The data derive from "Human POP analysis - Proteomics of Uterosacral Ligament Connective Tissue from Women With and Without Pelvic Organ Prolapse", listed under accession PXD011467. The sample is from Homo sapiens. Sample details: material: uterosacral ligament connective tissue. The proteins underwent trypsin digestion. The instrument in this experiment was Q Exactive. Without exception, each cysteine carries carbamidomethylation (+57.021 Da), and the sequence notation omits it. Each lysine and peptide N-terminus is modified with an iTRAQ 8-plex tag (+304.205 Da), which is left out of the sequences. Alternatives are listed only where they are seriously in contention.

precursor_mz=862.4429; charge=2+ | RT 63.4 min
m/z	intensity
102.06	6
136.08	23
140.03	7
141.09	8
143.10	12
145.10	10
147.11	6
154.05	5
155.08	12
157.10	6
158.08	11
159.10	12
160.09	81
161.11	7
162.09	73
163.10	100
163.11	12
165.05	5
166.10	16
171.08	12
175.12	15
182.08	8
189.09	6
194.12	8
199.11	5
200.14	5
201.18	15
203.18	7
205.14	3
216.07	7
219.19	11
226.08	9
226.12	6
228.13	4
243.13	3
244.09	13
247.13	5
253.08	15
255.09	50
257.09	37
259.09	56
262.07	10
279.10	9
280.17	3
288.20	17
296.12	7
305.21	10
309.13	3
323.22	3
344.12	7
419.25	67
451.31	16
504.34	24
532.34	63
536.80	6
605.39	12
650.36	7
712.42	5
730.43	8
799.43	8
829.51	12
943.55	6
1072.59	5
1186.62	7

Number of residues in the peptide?
It has 12 residues.

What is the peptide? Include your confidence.
1. NIPTVNENLENY	confident

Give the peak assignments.
419.25 = b_1 | 532.34 = b_2 | 504.34 = a_2 | 136.08 = imm Y | 829.51 = b_5 | 279.10 = y_2-NH3 | 182.08 = y_1 | 730.43 = b_4 | 296.12 = y_2 | 1186.62 = b_8 | 102.06 = imm E | 943.55 = b_6 | 1072.59 = b_7 | 712.42 = b_4-H2O

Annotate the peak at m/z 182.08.
At m/z 182.08: y_1, corresponding to the last residue (Y), charge 1+.

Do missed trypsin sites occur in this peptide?
Count: 0.